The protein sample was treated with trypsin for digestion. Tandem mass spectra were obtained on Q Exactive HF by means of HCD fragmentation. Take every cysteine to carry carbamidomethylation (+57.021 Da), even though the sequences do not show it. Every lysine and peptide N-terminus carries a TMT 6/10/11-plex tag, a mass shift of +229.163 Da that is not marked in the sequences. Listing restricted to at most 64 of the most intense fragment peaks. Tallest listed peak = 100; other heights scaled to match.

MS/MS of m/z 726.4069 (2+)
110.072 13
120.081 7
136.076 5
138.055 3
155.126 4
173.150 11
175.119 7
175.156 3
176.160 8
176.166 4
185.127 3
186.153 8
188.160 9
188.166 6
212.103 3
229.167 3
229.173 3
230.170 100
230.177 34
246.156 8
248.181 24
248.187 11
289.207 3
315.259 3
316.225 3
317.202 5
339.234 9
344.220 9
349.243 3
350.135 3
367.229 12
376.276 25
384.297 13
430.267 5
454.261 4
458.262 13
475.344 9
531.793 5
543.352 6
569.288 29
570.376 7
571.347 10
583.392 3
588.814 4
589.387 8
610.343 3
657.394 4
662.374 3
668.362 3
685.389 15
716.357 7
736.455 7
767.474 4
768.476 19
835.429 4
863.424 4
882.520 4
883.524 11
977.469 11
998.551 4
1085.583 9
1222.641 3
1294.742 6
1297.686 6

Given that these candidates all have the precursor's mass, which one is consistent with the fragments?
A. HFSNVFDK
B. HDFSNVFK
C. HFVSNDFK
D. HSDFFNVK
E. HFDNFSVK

HSDFFNVK, choice D.

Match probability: 0.99
Peak identities: immonium H at 110.072, immonium F at 120.081, cleaved tag at 230.170, a1 at 339.234, int. SDF at 350.135, b1 at 367.229, y1 at 376.276, b2 at 454.261, y2 at 475.344, b3 at 569.288, y3 at 589.387, b4 at 716.357, y4 at 736.455, a5 at 835.429, b5 at 863.424, y5 at 883.524, b6 at 977.469, y6 at 998.551, y7 at 1085.583